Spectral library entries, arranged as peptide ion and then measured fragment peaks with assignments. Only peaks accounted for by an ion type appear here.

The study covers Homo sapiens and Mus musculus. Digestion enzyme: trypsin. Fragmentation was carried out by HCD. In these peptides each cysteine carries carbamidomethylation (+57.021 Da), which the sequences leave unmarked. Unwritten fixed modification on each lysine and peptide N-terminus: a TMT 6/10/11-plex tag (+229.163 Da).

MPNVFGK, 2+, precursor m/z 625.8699
120.080/7 F immonium|212.102/10 int(PN)|230.169/100 whole tag|311.170/9 int(PNV)|333.214/44 a1|
361.209/62 b1|376.274/23 y1|433.296/27 y2|572.303/7 b3|580.363/31 y3|
617.354/7 p-NH3++|679.429/11 y4|793.474/9 y5|818.433/6 b5|890.524/77 y6
Conf.: 99%

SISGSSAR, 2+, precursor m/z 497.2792
112.086/9 R-NH3 immonium|158.091/33 y1-NH3|175.118/100 y1|229.129/11 y2-NH3|230.169/76 whole tag|
246.154/10 y2|289.206/13 a1|317.200/30 b1|402.290/10 a2|430.283/17 b2|
488.277/26 p-H2O++|517.316/14 b3|564.273/23 y6|574.341/19 b4|633.378/9 a5|
661.369/31 b5|677.354/17 y7|720.409/17 a6|730.390/23 b6-H2O|748.401/39 b6|
819.430/20 b7
Conf.: 99%

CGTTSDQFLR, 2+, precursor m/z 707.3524
120.080/19 F immonium|158.092/10 y1-NH3|175.118/63 y1|230.168/100 whole tag|271.174/17 y2-NH3|
362.203/23 a1|390.196/17 b1|548.263/10 b3|563.325/89 y4|649.312/10 b4|
698.339/15 p-H2O++|736.344/14 b5|851.369/59 b6|866.430/9 y7|979.424/46 b7|
1024.496/14 y9
Conf.: 99%

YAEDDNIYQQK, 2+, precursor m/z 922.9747
136.075/4 Y immonium|230.170/100 whole tag|365.238/17 a1|376.275/31 y1|393.234/31 b1|
436.276/6 a2|464.270/17 b2|487.309/5 y2-NH3|504.334/22 y2|565.316/4 a3|
593.313/13 b3|615.366/7 y3-NH3|632.393/21 y3|708.339/25 b4|778.430/4 y4-NH3|
795.455/27 y4|823.366/42 b5|908.535/5 y5|909.414/6 a6|913.969/5 p-H2O++|
914.460/6 p-NH3++|937.408/44 b6|1050.491/22 b7|1137.603/7 y7|1185.556/3 a8|
1213.554/11 b8|1341.611/7 b9|1381.687/4 y9
Conf.: 99%